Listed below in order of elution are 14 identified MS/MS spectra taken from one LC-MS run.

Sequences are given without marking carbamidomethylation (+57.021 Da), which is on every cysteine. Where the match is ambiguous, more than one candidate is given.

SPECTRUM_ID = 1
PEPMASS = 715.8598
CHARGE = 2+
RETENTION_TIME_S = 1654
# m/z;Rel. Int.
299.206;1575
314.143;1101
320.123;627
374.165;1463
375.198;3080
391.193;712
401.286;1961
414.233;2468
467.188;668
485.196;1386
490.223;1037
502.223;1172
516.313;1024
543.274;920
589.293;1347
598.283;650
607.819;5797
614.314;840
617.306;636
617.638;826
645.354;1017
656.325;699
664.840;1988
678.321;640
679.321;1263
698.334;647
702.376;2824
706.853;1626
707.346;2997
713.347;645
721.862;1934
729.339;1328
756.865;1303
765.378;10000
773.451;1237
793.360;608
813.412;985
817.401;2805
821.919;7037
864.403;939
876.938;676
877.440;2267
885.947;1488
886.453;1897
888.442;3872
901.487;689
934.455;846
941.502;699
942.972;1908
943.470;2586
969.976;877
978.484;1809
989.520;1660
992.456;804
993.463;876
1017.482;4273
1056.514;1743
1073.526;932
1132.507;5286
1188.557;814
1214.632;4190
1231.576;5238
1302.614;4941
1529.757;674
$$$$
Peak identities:
375.198	y3 +AER
490.223	y4 +D
589.293	y5 +V
702.376	y6 +L
817.401	y7 +D
888.442	y8 +A
1017.482	y9 +E
1132.507	y10 +D
1231.576	y11 +V
1302.614	y12 +A
299.206	b3 +KAV
414.233	b4 +D
543.274	b5 +E
614.314	b6 +A
729.339	b7 +D
1056.514	b10 +LVD
706.853	precursor-H2O^2
707.346	precursor-NH3^2
Suggested sequence: KAVDEADLVDAER
Confidence: almost certain
Formula: C59H99N17O24
Theoretical neutral mass: 1429.7049 Da
From protein: KOW domain-containing protein (PHATRDRAFT_17846, B7FQQ4)
Protein's organism: Phaeodactylum tricornutum
Observed mass: 1429.705 Da
Stretches of unproven order: A11-R13

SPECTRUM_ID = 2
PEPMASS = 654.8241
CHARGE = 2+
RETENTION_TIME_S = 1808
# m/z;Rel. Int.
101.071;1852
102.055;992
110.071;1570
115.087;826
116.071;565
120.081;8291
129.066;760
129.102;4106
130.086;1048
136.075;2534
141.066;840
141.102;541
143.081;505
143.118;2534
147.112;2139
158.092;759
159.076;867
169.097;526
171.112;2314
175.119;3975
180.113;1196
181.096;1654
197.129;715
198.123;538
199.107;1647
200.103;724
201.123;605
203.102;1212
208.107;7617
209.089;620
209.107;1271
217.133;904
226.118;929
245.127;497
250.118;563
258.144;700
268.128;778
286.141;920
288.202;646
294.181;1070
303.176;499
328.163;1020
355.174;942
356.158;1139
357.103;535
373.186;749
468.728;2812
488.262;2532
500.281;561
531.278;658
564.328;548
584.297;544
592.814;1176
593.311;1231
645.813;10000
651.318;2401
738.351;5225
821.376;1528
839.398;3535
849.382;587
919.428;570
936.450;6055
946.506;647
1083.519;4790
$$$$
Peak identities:
175.119	y1 +R
303.176	y2 +Q
651.318	y5 +YGQ
738.351	y6 +S
839.398	y7 +T
936.450	y8 +P
468.728	y8^2
1083.519	y9 +F
226.118	b2 +QP
373.186	b3 +F
821.376	b7
158.092	y1-NH3
919.428	y8-NH3
208.107	b2-H2O
209.089	b2-NH3
355.174	b3-H2O
356.158	b3-NH3
101.071	a1
198.123	a2
645.813	precursor-H2O^2
171.112	int PT-CO
181.096	int PT-H2O
199.107	int PT
217.133	int PF-CO
245.127	int PF
268.128	int PTS-H2O
286.141	int PTS
120.081	F immonium
136.075	Y immonium
Suggested sequence: QPFPTSYGQQR
Confidence: highly likely
Formula: C58H85N17O18
Theoretical neutral mass: 1307.6258 Da
From protein: Uncharacterized protein (PTTT1_LOCUS14880, A0A8J9S2L5)
Protein's organism: Phaeodactylum tricornutum
Observed mass: 1307.634 Da
Stretches of unproven order: Q1-P2, G8-Q9

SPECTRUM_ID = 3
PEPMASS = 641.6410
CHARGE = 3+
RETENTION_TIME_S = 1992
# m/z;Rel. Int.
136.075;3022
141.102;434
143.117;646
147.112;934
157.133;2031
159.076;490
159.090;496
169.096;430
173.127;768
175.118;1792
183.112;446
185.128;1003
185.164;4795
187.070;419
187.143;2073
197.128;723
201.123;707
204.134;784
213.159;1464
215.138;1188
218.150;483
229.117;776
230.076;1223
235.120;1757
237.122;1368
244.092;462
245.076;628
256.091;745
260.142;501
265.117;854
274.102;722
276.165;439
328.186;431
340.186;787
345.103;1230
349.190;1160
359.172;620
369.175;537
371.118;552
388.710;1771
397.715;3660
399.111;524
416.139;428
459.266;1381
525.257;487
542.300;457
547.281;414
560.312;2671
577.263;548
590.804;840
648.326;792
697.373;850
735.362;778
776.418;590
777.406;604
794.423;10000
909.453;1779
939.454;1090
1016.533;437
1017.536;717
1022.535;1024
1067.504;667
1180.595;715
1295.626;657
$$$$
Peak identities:
175.118	y1 +R
459.266	y4 +GLN
560.312	y5 +T
697.373	y6 +H
349.190	y6^2
794.423	y7 +P
397.715	y7^2
909.453	y8 +D
1022.535	y9 +I
1180.595	y11 +GT
590.804	y11^2
1295.626	y12 +D
213.159	b2 +VL
328.186	b3 +D
542.300	y5-H2O
340.186	y6-H2O^2
776.418	y7-H2O
388.710	y7-H2O^2
185.164	a2
159.076	int GT
187.070	int DA
201.123	int LD-CO
229.117	int LD
230.076	int DN
235.120	int PH
244.092	int ADG
256.091	int DGT-H2O
274.102	int DGT
345.103	int DND
416.139	int DNDA
Suggested sequence: VLDNDADGTIDPHTGLNR
Confidence: highly likely
Formula: C79H127N25O31
Theoretical neutral mass: 1921.9130 Da
From protein: Diphosphomevalonate decarboxylase (PTTT1_LOCUS6093, A0A8J9SP24)
Protein's organism: Phaeodactylum tricornutum
Observed mass: 1921.901 Da
Stretches of unproven order: V1-L2, N4-A6, G8-T9, G15-N17
Further peaks fit a co-eluting peptide: TIQGFSTAAETR, 2+, precursor 641.33. Ions: b2 215.138, y2 276.165, y5 547.281, y6 648.326, b7 735.362, y9 939.454, y10 1067.504

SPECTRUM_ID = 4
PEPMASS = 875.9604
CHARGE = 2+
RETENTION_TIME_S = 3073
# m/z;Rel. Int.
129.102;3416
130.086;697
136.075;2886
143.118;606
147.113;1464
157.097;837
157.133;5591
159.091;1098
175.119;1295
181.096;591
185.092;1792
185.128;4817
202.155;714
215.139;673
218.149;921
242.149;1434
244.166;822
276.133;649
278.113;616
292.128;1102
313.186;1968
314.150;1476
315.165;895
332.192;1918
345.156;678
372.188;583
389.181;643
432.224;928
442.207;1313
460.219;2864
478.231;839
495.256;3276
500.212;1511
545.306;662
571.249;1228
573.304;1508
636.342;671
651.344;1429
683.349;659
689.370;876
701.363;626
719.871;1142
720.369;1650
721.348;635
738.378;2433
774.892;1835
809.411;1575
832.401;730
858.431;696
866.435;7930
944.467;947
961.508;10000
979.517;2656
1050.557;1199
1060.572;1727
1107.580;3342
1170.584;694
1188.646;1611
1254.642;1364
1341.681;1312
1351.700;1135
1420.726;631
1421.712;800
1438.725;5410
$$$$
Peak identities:
147.113	y1 +K
218.149	y2 +A
332.192	y3 +N
495.256	y4 +Y
651.344	y6 +GV
738.378	y7 +S
809.411	y8 +A
866.435	y9 +G
979.517	y10 +I
1050.557	y11 +A
1107.580	y12 +G
1254.642	y13 +F
1341.681	y14 +S
1438.725	y15 +P
719.871	y15^2
185.128	b2 +AL
313.186	b3 +Q
701.363	b7
129.102	y1-H2O
130.086	y1-NH3
315.165	y3-NH3
478.231	y4-NH3
720.369	y7-H2O
721.348	y7-NH3
961.508	y10-H2O
1420.726	y15-H2O
1421.712	y15-NH3
774.892	y16-H2O^2
683.349	b7-H2O
157.133	a2
157.097	int GV
185.092	int PS
242.149	int LQ
276.133	int FGA
278.113	int YN
292.128	int SFG
389.181	int PSFG
460.219	int QPSF
573.304	int PSFGAI
136.075	Y immonium
Suggested sequence: ALQPSFGAIGASGVYNAK
Confidence: almost certain
Formula: C79H123N21O24
Theoretical neutral mass: 1749.9050 Da
From protein: Amino acid transporter transmembrane domain-containing protein (PHATRDRAFT_50146, B7GD40)
Protein's organism: Phaeodactylum tricornutum
Observed mass: 1749.906 Da
Stretches of unproven order: A1-L2, G13-V14

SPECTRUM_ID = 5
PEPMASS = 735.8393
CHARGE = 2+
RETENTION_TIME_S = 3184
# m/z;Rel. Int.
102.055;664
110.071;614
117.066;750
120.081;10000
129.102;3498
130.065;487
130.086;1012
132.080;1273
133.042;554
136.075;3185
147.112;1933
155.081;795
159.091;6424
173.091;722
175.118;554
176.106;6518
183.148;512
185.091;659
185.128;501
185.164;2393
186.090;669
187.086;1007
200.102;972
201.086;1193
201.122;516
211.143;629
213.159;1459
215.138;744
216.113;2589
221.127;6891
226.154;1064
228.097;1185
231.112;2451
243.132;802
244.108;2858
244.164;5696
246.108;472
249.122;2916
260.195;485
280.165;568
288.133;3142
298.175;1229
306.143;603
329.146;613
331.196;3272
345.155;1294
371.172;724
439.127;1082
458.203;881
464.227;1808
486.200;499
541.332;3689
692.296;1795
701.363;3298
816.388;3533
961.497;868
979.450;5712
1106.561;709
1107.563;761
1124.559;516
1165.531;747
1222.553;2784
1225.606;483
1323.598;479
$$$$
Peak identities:
147.112	y1 +K
244.164	y2 +P
331.196	y3 +S
541.332	y5 +PL
701.363	y6 +C
816.388	y7 +D
979.450	y8 +Y
1165.531	y9 +W
1222.553	y10 +G
1323.598	y11 +T
249.122	b2 +FT
306.143	b3 +G
129.102	y1-H2O
130.086	y1-NH3
226.154	y2-H2O
231.112	b2-H2O
288.133	b3-H2O
221.127	a2
183.148	int PL-CO
185.091	int SP
201.122	int LS
211.143	int PL
216.113	int GW-CO
244.108	int GW
280.165	int PLS-H2O
298.175	int PLS
345.155	int TGW
371.172	int CPL
439.127	int YDC
458.203	int CPLS
486.200	int DCPL
120.081	F immonium
133.042	C(cam) immonium
136.075	Y immonium
159.091	W immonium
Suggested sequence: FTGWYDCPLSPK
Confidence: almost certain
Formula: C69H95N15O19S
Theoretical neutral mass: 1469.6649 Da
From protein: Phosphoglycerate mutase (PGAM_6, B7FU06)
Protein's organism: Phaeodactylum tricornutum
Observed mass: 1469.664 Da
Stretches of unproven order: P8-L9

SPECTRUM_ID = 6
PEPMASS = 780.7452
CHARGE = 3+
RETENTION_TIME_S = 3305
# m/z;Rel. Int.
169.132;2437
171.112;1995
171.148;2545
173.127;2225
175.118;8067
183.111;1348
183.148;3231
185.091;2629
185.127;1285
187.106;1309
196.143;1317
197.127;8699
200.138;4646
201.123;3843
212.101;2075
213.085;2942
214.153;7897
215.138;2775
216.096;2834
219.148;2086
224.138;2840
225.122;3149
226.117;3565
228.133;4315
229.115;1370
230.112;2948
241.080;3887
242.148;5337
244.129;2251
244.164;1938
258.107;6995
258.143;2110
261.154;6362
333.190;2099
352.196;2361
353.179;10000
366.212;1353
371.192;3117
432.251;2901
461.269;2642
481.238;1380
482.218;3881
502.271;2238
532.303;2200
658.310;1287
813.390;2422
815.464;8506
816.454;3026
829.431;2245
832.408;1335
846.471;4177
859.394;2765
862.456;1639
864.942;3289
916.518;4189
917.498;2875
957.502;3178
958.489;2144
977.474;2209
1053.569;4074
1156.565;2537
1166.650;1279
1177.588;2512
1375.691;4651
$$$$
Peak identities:
261.154	y2 +NK
461.269	y4 +SL
532.303	y5 +A
815.464	y8 +PSV
916.518	y9 +T
1053.569	y10 +H
1166.650	y11 +L
864.942	y17^2
242.148	b2 +QL
244.129	y2-NH3
258.143	y5-NH3^2
977.474	y19-NH3^2
224.138	b2-H2O
225.122	b2-NH3
352.196	b3-H2O
353.179	b3-NH3
481.238	b4-H2O
482.218	b4-NH3
1156.565	b11-H2O
214.153	a2
371.192	int LQE
Suggested sequence: QLQELGFSEAALHTPSVASLNK
Confidence: highly likely
Formula: C103H166N28O34
Theoretical neutral mass: 2339.2121 Da
From protein: Uncharacterized protein (PHATRDRAFT_41125, B7FXS4)
Protein's organism: Phaeodactylum tricornutum
Observed mass: 2339.214 Da
Stretches of unproven order: Q1-L2, Q3-L5, G6-A11, P15-V17, S19-L20, N21-K22

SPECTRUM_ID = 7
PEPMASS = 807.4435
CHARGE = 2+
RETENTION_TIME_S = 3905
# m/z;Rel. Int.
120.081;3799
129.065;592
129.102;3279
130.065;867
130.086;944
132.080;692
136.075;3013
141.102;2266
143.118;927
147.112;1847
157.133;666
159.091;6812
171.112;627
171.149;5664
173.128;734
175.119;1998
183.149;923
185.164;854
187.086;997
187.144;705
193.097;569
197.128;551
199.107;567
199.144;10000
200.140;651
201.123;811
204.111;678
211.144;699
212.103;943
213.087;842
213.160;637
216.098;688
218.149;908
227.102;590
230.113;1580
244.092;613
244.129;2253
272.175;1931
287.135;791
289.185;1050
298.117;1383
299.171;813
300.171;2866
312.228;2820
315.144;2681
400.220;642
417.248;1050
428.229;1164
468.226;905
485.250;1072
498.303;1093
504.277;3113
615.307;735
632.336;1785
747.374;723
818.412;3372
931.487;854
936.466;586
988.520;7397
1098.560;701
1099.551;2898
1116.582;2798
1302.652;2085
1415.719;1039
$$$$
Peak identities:
147.112	y1 +K
218.149	y2 +A
289.185	y3 +A
417.248	y4 +Q
504.277	y5 +S
632.336	y6 +Q
818.412	y7 +W
931.487	y8 +L
988.520	y9 +G
1116.582	y10 +Q
1302.652	y11 +W
1415.719	y12 +L
199.144	b2 +VV
312.228	b3 +L
498.303	b4 +W
129.102	y1-H2O
130.086	y1-NH3
200.140	y2-H2O
201.123	y2-NH3
400.220	y4-NH3
615.307	y6-NH3
1098.560	y10-H2O
1099.551	y10-NH3
171.149	a2
143.118	int GL-CO
171.112	int GL
185.164	int VL-CO
213.160	int VL
216.098	int QS
272.175	int LW-CO
287.135	int SQA
299.171	int QGL
300.171	int LW
315.144	int WQ
428.229	int LWQ
485.250	int LWQG
159.091	W immonium
Suggested sequence: VVLWQGLWQSQAAK
Confidence: almost certain
Formula: C76H116N20O19
Theoretical neutral mass: 1612.8726 Da
From protein: Prolyl 4-hydroxylase alpha subunit domain-containing protein (PHATRDRAFT_31846, B7FPI2)
Protein's organism: Phaeodactylum tricornutum
Observed mass: 1612.872 Da
Stretches of unproven order: none

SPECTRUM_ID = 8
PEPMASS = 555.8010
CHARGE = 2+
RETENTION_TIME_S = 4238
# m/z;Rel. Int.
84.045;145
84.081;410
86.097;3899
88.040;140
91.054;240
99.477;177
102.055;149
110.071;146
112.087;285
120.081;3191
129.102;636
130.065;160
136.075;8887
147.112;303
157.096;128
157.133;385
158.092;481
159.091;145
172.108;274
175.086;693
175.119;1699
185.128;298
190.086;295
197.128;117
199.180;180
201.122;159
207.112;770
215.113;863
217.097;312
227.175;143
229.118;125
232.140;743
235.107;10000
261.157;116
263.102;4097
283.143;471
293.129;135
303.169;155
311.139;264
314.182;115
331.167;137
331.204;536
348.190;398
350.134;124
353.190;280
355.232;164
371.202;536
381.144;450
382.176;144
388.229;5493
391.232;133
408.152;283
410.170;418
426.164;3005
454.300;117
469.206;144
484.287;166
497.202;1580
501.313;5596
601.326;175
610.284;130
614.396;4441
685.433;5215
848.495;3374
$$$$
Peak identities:
175.119	y1 +R
232.140	y2 +G
331.204	y3 +V
388.229	y4 +G
501.313	y5 +L
614.396	y6 +I
685.433	y7 +A
848.495	y8 +Y
263.102	b2 +DF
426.164	b3 +Y
497.202	b4 +A
610.284	b5 +I
158.092	y1-NH3
215.113	y2-NH3
314.182	y3-NH3
371.202	y4-NH3
484.287	y5-NH3
408.152	b3-H2O
88.040	a1
235.107	a2
469.206	a4
129.102	int GV-CO
157.096	int GV
157.133	int AI-CO
185.128	int AI
199.180	int IL-CO
227.175	int IL
283.143	int FY-CO
311.139	int FY
348.190	int YAI
355.232	int AILG
382.176	int FYA
86.097	L/I immonium
112.087	R-NH3 immonium
120.081	F immonium
136.075	Y immonium
Suggested sequence: DFYAILGVGR
Confidence: almost certain
Formula: C52H79N13O14
Theoretical neutral mass: 1109.5869 Da
From protein: Molecular chaperone DnaJ (PTTT1_LOCUS7424, A0A8J9S3G5)
Protein's organism: Phaeodactylum tricornutum
Observed mass: 1109.587 Da
Stretches of unproven order: D1-F2

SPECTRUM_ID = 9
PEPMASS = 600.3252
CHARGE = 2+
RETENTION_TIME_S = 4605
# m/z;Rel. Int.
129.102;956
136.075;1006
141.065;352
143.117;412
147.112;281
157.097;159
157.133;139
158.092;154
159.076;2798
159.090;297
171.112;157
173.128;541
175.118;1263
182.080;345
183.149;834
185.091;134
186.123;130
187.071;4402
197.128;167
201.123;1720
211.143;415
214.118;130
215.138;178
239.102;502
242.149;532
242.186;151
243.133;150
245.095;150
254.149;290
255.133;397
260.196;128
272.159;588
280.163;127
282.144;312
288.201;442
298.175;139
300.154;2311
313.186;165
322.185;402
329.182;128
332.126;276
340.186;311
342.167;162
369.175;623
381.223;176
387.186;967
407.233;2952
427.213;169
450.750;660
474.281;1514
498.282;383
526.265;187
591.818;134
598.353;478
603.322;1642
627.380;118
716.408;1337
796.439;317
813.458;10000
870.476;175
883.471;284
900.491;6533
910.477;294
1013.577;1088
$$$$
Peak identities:
175.118	y1 +R
288.201	y2 +L
474.281	y3 +W
603.322	y4 +E
716.408	y5 +L
813.458	y6 +P
407.233	y6^2
900.491	y7 +S
450.750	y7^2
1013.577	y8 +L
187.071	b2 +DA
300.154	b3 +L
387.186	b4 +S
158.092	y1-NH3
796.439	y6-NH3
883.471	y7-NH3
498.282	y8-H2O^2
282.144	b3-H2O
369.175	b4-H2O
159.076	a2
272.159	a3
157.097	int SP-CO
173.128	int LS-CO
183.149	int PL-CO
185.091	int SP
201.123	int LS
211.143	int PL
215.138	int LE-CO
243.133	int LE
280.163	int LSP-H2O
298.175	int LSP
340.186	int PLE
526.265	int PLEW
159.090	W immonium
Suggested sequence: DALSPLEWLR
Confidence: almost certain
Formula: C55H86N14O16
Theoretical neutral mass: 1198.6346 Da
From protein: Enoyl reductase (ER) domain-containing protein (PTTT1_LOCUS26903, A0A8J9SNI8)
Protein's organism: Phaeodactylum tricornutum
Observed mass: 1198.636 Da
Stretches of unproven order: D1-A2

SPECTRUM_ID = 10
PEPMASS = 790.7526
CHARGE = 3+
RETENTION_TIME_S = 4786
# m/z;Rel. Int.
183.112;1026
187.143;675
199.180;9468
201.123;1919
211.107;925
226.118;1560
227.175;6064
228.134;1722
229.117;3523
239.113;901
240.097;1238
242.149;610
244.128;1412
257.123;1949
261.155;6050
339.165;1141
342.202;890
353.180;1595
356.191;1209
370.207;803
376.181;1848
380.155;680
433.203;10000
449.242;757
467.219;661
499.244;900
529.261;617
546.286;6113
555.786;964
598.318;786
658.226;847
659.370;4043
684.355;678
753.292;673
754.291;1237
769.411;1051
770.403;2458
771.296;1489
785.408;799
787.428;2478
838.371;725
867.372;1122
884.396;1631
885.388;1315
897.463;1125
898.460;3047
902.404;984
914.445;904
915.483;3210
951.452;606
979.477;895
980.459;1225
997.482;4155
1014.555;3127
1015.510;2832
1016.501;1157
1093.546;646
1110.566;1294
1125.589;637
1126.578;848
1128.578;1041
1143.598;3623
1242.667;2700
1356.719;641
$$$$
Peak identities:
261.155	y2 +NK
376.181	y3 +D
433.203	y4 +G
546.286	y5 +L
659.370	y6 +L
787.428	y7 +Q
915.483	y8 +Q
1014.555	y9 +V
1143.598	y10 +E
1242.667	y11 +V
227.175	b2 +II
684.355	b6
785.408	b7 +T
914.445	b8 +E
1128.578	b10 +TI
244.128	y2-NH3
529.261	y5-NH3
769.411	y7-H2O
770.403	y7-NH3
898.460	y8-NH3
449.242	y8-H2O^2
1125.589	y10-H2O
1126.578	y10-NH3
997.482	b9-H2O
1110.566	b10-H2O
199.180	a2
201.123	int LD-CO
228.134	int VQ
229.117	int LD
242.149	int QL
257.123	int QQ
342.202	int ILD
356.191	int VQQ
370.207	int QQL
Suggested sequence: IILDDNTETIVEVQQLLGDNK
Confidence: almost certain
Formula: C102H172N26O38
Theoretical neutral mass: 2369.2326 Da
From protein: ATP synthase subunit beta, chloroplastic (atpB, A0T0D2)
Protein's organism: Phaeodactylum tricornutum
Observed mass: 2369.236 Da
Stretches of unproven order: L3-N6, T9-I10, N20-K21

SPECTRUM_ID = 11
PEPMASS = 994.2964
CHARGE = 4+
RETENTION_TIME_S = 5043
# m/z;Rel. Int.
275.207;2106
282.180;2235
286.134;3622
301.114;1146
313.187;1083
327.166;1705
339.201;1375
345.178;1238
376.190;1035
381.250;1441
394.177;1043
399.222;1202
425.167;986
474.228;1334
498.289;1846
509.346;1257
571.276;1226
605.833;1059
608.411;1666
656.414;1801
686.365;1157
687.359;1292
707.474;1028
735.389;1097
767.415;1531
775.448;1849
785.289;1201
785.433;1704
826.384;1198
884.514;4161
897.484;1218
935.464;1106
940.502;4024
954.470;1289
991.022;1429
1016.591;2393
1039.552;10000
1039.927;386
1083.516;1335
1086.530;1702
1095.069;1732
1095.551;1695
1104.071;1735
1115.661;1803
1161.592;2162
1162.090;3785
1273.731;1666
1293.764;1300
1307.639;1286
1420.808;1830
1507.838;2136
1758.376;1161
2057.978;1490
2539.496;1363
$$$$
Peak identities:
275.207	y2 +KK
775.448	y6
1016.591	y8 +QL
1115.661	y9 +V
1273.731	y11 +SA
1420.808	y12 +F
1507.838	y13 +S
940.502	y17^2
991.022	y18^2 +T
1039.552	y19^2 +P
1104.071	y20^2 +E
1161.592	y21^2 +D
345.178	b4
686.365	b7 +VEL
785.433	b8 +V
884.514	b9 +V
1293.764	b13
1095.069	y20-H2O^2
1095.551	y20-NH3^2
327.166	b4-H2O
767.415	b8-H2O
498.289	b10-NH3^2
282.180	int PAL
376.190	int FLD
381.250	int PALV
399.222	int GVEL
571.276	int PTSGLD
1162.090	y21^2 13C
Suggested sequence: TSVGVELVVKPALVFLDEPTSGLDSFSAVQLCQVLKK
Confidence: highly likely
Formula: C180H297N43O55S
Theoretical neutral mass: 3973.1486 Da
From protein: ABC transporter domain-containing protein (PTTT1_LOCUS159, A0A8J9TC08)
Protein's organism: Phaeodactylum tricornutum
Observed mass: 3973.156 Da
Stretches of unproven order: T1-G4, V5-L7, K10-L13, V14-L16, S21-D24, S27-A28, Q30-L31, C32-L35

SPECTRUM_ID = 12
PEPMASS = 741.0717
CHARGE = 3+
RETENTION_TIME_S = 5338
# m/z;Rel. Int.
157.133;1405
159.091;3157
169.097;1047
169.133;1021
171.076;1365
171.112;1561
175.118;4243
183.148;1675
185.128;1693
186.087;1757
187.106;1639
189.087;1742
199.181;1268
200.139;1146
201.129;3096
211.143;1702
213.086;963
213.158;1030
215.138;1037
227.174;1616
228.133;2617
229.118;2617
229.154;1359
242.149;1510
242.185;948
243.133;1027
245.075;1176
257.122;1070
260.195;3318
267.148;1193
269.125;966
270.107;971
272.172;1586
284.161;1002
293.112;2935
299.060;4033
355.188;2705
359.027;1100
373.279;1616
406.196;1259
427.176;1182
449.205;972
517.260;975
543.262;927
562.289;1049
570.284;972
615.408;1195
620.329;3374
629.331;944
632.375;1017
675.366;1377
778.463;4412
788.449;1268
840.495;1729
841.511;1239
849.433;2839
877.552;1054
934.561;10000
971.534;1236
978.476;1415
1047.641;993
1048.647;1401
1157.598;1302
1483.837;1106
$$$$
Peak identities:
260.195	y2 +LK
373.279	y3 +L
615.408	y5 +EL
778.463	y6 +Y
877.552	y7 +V
934.561	y8 +G
1047.641	y9 +L
189.087	b2 +ST
242.185	y2-H2O
171.076	b2-H2O
284.161	b3-H2O
570.284	b6-H2O
242.149	int ALG
406.196	int YEL
449.205	int GVYE
Suggested sequence: STLNATLDESAALGVYELLLK
Confidence: highly likely
Formula: C99H165N23O34
Theoretical neutral mass: 2220.1889 Da
From protein: Dihydrolipoamide acetyltransferase component of pyruvate dehydrogenase complex (DHLTA_1, B7FP61)
Protein's organism: Phaeodactylum tricornutum
Observed mass: 2220.193 Da
Stretches of unproven order: S1-T2, L3-A12, E17-L18, L20-K21

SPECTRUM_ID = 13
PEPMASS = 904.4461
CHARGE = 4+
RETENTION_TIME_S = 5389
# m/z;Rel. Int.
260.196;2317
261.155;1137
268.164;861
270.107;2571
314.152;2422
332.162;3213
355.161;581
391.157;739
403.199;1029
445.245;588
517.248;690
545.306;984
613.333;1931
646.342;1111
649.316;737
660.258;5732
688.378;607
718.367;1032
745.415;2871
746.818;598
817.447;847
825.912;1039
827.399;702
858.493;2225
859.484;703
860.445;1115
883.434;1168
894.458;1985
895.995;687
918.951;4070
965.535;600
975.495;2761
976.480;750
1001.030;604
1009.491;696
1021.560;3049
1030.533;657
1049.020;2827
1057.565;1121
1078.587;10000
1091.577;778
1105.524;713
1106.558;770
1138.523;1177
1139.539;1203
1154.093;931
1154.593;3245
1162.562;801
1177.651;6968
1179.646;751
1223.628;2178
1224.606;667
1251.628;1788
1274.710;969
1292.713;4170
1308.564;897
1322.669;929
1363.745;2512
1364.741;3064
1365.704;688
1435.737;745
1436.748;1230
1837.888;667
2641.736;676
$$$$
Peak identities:
260.196	y2 +IK
894.458	y7
1009.491	y8 +D
1138.523	y9 +E
1251.628	y10 +L
1435.737	y12 +AL
718.367	y12^2
825.912	y14^2 +SQ
883.434	y15^2 +D
918.951	y16^2 +A
975.495	y17^2 +L
1049.020	y18^2 +F
1154.093	y20^2 +PL
649.316	b6
1308.564	b13
270.107	int PGD
391.157	int DAGF
1436.748	y12 13C
Suggested sequence: LLDGSYPGDAGFDPLFLADSQALLEDYRDAEIK
Confidence: highly likely
Formula: C163H244N38O55
Theoretical neutral mass: 3613.7464 Da
From protein: Protein fucoxanthin chlorophyll a/c protein (Lhcr10, B7GCV9)
Protein's organism: Phaeodactylum tricornutum
Observed mass: 3613.755 Da
Stretches of unproven order: L1-Y6, P7-D13, P14-L15, S20-Q21, A22-L23, Y27-E31, I32-K33

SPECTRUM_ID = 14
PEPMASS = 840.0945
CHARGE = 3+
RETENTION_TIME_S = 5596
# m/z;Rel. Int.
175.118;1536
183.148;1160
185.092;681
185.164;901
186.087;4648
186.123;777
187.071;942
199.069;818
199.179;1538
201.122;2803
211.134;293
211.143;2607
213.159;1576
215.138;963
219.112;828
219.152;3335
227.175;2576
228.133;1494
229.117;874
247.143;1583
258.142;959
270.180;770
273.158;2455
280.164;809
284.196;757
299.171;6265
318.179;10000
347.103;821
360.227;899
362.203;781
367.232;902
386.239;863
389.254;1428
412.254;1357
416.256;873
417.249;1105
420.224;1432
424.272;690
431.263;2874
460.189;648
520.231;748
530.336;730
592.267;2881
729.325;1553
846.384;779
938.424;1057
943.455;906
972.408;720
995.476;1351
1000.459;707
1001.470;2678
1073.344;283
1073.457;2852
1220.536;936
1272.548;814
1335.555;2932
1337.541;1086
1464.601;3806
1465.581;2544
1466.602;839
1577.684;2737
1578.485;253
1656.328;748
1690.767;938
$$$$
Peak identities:
420.224	y3 +SWK
592.267	y5 +GD
729.325	y6 +H
972.408	y8 +NE
1073.457	y9 +T
1220.536	y10 +F
1335.555	y11 +D
1464.601	y12 +E
1577.684	y13 +L
1690.767	y14 +L
938.424	y16^2 +GQ
318.179	b3 +VAF
417.249	b4 +V
530.336	b5 +L
389.254	a4
284.196	int LLG
299.171	int LGQ
360.227	int FVL
412.254	int LLGQ
431.263	int AFVL
Suggested sequence: VAFVLLGQLLEDFTNEHGDSWK
Confidence: almost certain
Formula: C116H172N28O35
Theoretical neutral mass: 2517.2540 Da
From protein: Uncharacterized protein (PTTT1_LOCUS18811, A0A8J9X390)
Protein's organism: Phaeodactylum tricornutum
Observed mass: 2517.262 Da
Stretches of unproven order: V1-F3, G7-Q8, N15-E16, G18-D19, S20-K22

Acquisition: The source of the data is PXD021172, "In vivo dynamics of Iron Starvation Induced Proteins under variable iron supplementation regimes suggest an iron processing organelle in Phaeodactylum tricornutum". Organism(s): Phaeodactylum tricornutum. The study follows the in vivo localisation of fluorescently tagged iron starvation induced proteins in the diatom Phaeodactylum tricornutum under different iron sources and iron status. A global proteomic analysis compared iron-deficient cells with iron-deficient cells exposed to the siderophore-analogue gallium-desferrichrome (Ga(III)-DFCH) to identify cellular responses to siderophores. Experimental condition: material: cells. Proteolysis: trypsin. The peptides were measured on Q Exactive Plus.